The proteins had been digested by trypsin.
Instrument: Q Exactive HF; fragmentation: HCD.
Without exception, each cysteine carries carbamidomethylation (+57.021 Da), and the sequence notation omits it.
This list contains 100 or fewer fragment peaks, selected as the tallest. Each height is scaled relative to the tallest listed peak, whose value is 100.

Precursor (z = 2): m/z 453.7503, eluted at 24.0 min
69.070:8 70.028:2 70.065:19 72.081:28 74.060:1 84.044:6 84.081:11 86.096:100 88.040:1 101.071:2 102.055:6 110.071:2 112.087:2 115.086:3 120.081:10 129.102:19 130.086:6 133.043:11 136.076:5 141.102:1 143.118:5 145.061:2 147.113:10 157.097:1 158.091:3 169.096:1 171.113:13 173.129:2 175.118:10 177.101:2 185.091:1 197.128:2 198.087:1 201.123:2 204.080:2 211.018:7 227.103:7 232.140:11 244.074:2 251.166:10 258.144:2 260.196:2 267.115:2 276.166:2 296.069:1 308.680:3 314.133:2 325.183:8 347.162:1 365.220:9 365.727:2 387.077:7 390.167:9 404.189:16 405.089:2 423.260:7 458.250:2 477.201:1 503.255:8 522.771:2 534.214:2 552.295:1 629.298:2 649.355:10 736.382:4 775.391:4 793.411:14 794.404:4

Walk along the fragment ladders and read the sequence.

Precursor neutral mass is 905.486 Da (m/z 453.7503, charge state 2+).

y series, read from the C-terminus, beginning at water plus a proton (19.018):
y1 147.113: +128.095 = K
y2 260.196: +113.083 = L/I
y3 423.260: +163.064 = Y
y4 552.295: +129.035 = E
y5 649.355: +97.060 = P
y6 736.382: +87.027 = S
y7 793.411: +57.029 = G
What remains between the final y ion and the whole peptide (MH+)? 113.08 = L/I

b ladder as read from the N-terminus, with a proton (1.007) as the base:
b2 171.113: +170.106 = a gap, perhaps A + V, or G + L/I
b3 258.144: +87.031 = S

With a calculated mass of 905.486 Da, IGSPEYIK is the matched peptide. Note that the steps do not separate L from I.

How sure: 99%
Ion assignments:
ion	m/z
imm(P)	70.07
imm(E-H2O)	84.04
imm(K-NH3)	84.08
imm(L/I)	86.10
imm(E)	102.06
y1-H2O	129.10
y1-NH3	130.09
imm(Y)	136.08
a2	143.12
int(GS)	145.06
y1	147.11
int(SP-CO)	157.10
b2	171.11
int(SP)	185.09
int(PE)	227.10
b3	258.14
y2	260.20
int(SPE)	314.13
y5++	325.18
int(PEY)	390.17
y3	423.26
int(SPEY)	477.20
y4	552.30
b6-H2O	629.30
y5	649.36
y6	736.38
y7-H2O	775.39
y7	793.41